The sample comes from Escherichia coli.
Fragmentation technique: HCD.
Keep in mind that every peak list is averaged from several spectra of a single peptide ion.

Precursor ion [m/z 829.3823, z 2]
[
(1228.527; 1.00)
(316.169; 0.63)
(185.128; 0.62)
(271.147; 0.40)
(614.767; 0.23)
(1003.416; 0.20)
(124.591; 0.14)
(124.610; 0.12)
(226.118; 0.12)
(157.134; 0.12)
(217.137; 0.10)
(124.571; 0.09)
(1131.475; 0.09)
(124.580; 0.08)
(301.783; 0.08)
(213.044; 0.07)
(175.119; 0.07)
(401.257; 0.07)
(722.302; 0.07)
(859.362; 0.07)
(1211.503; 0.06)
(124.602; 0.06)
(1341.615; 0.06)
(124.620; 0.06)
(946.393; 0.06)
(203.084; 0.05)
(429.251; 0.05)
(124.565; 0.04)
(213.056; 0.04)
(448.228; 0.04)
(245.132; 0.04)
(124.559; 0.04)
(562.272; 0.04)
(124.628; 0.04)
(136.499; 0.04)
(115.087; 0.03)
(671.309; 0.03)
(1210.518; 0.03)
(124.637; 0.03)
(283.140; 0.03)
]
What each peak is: y1 (175.119) | y3 (448.228) | y4 (562.272) | y5 (722.302) | y6 (859.362) | y7 (946.393) | y8 (1003.416) | b2 (185.128) | b3 (316.169) | b4 (429.251) | b11 (1210.518) | y10-H2O (1211.503) | a2 (157.134) | a4 (401.257)
Peptide: IAMLPQ[Deamidated]GSHC[Carbamidomethyl]NSWR
Reliability: firm
Formula: C70H108N22O21S2
Explained intensity: 41%
Backbone bonds with an ion: 10 of 13
Protein match: DNA polymerase III subunit psi (holD, P28632)
Protein positions: 76-89
Order taken from the database: I1-A2, P5-Q6, S12-W13